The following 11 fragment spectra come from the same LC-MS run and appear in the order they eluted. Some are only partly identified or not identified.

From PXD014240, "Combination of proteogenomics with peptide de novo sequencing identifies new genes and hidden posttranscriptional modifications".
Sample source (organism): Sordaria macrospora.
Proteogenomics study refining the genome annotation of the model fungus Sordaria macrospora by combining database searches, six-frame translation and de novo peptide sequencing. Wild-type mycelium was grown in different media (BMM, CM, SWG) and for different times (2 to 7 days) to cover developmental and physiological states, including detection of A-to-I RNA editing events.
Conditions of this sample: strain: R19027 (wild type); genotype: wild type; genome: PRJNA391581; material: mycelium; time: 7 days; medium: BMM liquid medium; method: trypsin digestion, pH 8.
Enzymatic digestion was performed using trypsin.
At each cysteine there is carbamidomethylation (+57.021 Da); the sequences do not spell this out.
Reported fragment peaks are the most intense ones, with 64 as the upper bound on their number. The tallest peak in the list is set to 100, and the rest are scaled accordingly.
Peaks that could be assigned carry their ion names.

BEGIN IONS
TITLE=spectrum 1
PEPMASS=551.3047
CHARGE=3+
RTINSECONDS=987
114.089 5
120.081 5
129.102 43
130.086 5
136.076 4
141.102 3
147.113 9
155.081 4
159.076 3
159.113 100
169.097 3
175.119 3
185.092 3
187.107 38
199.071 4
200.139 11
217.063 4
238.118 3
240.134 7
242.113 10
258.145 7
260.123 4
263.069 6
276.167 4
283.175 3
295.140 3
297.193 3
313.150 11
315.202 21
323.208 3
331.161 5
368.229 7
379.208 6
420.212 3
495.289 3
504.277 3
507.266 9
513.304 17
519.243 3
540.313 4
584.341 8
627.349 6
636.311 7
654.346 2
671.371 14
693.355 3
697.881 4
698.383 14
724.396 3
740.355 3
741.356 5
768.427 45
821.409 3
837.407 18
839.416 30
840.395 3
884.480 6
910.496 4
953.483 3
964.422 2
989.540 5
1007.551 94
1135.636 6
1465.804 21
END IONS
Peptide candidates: no confident match

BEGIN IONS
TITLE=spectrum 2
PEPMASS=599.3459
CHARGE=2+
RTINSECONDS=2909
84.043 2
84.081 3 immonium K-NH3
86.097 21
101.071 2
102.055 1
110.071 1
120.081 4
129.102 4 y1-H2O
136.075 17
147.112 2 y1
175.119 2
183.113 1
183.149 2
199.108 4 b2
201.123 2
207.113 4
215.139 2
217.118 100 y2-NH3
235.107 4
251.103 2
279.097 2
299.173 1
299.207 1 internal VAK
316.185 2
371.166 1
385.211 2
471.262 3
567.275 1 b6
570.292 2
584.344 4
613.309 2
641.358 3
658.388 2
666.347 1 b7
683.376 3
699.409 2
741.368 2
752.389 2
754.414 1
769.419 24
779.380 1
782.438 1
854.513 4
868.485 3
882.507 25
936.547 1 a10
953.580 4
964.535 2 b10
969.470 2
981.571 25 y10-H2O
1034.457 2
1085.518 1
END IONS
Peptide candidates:
1. TPPPSSVVAKSK, tentative

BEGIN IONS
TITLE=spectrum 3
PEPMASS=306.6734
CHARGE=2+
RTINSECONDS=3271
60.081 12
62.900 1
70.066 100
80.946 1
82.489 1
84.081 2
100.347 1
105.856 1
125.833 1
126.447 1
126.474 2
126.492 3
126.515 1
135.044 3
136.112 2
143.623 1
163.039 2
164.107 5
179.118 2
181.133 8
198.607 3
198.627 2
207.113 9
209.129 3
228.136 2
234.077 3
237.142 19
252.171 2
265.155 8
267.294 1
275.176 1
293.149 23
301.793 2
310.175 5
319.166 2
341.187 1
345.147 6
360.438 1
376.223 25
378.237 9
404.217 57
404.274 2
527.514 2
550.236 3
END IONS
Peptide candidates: none found

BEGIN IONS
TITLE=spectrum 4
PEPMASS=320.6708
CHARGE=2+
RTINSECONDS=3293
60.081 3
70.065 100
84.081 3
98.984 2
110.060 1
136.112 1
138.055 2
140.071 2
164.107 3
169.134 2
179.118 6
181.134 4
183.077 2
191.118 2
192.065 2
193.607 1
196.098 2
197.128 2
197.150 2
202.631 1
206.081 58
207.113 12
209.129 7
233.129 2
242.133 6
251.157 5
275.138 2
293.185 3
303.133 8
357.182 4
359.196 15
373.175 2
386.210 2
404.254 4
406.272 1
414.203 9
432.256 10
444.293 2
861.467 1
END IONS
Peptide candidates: none found

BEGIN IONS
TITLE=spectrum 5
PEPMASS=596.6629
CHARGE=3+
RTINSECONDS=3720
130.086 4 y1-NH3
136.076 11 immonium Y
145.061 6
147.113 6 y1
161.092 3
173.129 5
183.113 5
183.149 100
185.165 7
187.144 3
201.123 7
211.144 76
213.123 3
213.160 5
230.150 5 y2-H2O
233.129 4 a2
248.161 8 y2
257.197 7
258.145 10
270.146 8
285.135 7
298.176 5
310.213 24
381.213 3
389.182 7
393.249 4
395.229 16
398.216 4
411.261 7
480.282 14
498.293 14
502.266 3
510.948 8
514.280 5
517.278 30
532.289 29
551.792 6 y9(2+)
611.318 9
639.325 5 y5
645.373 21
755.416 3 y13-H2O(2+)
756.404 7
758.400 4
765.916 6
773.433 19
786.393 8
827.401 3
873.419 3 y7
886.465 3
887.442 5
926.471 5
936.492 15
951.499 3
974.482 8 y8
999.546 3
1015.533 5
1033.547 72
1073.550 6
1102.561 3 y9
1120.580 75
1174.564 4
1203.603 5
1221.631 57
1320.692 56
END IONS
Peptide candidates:
1. M[+15.9949]LGRVLKTFSLYDTK, tentative

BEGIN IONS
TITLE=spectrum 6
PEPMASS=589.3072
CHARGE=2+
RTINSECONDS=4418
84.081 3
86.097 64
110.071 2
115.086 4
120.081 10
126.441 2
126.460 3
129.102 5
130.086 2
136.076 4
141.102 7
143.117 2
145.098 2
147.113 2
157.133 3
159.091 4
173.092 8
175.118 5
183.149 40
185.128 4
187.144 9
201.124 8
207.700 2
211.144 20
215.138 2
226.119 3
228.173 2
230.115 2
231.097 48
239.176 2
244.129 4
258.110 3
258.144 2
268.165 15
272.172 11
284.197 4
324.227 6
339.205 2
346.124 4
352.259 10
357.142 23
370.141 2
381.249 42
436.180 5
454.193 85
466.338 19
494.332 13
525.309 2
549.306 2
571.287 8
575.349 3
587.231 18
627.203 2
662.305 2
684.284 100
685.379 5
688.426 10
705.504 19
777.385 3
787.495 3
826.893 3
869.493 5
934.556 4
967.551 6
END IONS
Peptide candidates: no reliable match

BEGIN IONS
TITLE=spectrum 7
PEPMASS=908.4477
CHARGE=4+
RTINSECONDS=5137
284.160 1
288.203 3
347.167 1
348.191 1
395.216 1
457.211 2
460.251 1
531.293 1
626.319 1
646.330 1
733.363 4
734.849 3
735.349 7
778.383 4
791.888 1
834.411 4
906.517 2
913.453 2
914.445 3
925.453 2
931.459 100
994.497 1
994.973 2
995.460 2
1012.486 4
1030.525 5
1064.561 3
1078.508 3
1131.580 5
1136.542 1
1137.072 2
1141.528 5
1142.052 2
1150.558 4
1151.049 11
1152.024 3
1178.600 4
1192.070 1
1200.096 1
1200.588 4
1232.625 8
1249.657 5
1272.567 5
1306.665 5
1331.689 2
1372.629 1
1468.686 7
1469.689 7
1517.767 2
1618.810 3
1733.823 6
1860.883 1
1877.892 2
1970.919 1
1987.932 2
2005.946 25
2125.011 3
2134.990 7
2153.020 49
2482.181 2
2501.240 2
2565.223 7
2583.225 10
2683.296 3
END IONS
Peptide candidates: no confident match
Some peaks fit a peptide that may have been co-isolated: HTRPGLLSMANAGPNTNGSQFFVTTVPTSWLDGR, 4+, precursor 908.20. Ions: y3 (347.17), b3 (395.22), y4 (460.25), y5 (646.33), y6 (733.36), y7 (834.41), y8 (931.46), y9 (1030.53), b10 (1064.56), y10 (1131.58), y11 (1232.63), b13 (1306.67), y12 (1331.69), b15 (1517.77), b16 (1618.81)

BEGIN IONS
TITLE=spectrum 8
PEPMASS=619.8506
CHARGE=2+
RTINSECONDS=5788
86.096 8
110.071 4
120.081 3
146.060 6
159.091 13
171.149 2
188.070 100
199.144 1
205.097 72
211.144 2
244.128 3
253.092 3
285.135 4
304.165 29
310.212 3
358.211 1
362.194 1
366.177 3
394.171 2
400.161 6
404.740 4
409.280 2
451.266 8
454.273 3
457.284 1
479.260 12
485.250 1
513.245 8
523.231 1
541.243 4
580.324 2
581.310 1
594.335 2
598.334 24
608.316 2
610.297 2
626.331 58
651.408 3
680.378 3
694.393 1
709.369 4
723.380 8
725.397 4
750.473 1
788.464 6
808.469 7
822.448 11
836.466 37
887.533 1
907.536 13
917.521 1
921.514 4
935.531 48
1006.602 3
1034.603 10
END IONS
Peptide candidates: unassigned

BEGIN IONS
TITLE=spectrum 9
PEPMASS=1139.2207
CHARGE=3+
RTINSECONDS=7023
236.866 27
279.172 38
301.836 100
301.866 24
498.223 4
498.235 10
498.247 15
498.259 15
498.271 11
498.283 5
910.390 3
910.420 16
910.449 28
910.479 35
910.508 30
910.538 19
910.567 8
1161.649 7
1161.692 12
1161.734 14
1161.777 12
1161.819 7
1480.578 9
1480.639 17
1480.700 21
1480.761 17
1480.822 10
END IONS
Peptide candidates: not identified

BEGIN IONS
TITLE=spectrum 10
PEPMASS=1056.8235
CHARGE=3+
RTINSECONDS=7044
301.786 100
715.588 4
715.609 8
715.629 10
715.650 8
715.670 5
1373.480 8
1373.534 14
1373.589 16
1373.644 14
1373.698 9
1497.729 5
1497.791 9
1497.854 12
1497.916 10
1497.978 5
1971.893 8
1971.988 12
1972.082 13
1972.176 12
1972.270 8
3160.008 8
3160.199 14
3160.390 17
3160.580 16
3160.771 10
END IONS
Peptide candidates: unknown

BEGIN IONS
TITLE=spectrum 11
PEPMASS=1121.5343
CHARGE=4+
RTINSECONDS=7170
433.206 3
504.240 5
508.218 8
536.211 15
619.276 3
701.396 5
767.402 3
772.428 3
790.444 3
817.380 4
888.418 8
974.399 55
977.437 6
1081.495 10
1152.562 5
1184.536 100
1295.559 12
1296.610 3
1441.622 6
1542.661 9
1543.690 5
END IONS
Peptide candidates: no peptide assigned